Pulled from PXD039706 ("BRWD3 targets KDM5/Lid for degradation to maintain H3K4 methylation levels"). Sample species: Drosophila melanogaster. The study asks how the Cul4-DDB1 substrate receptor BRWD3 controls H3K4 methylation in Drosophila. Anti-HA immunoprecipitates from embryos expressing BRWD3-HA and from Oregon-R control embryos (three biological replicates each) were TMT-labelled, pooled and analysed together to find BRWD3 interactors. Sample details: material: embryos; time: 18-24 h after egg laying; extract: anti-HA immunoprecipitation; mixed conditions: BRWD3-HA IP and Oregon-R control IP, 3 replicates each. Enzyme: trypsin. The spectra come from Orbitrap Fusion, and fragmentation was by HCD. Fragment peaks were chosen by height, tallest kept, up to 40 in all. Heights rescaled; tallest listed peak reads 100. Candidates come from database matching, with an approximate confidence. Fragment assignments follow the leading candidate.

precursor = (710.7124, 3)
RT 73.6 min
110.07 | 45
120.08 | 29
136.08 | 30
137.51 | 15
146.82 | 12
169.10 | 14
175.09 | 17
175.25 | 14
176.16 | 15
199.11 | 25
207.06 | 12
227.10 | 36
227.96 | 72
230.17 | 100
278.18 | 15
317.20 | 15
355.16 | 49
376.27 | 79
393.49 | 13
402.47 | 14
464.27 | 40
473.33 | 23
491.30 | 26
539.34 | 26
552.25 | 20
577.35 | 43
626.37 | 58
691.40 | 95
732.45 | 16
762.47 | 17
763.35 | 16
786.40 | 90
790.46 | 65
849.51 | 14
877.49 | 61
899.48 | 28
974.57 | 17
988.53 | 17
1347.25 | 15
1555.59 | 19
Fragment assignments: y1 +K[+229.1629] = 376.27; y2 +Y = 539.34; y3 +S = 626.37; y4 +C[+57.0215] = 786.40; y5 +I = 899.48; b1 +[+229.1629]-S = 317.20; b2 +F = 464.27; b3 +I = 577.35; b4 +N = 691.40; b5 +V = 790.46; b6 +S = 877.49; a5 = 762.47; a6 = 849.51; PE-CO internal = 199.11; PE internal = 227.10; PEQ internal = 355.16; imm F = 120.08; imm Y = 136.08; cleaved tag = 230.17
Peptide: [+229.1629]-SFINVSPEQIC[+57.0215]SYK[+229.1629] [0.99]
Modified residues: a TMT 6/10/11-plex tag on the N-terminus, carbamidomethylation on C11 and a TMT 6/10/11-plex tag on K14 | Molecular formula: C90[13C]8H154N20[15N]2O28S | Precursor mass error: -3.7 ppm | Backbone bonds with an ion: 11 of 13 | Measured neutral mass: 2129.115 Da | Residues whose order the peaks leave open: P7-Q9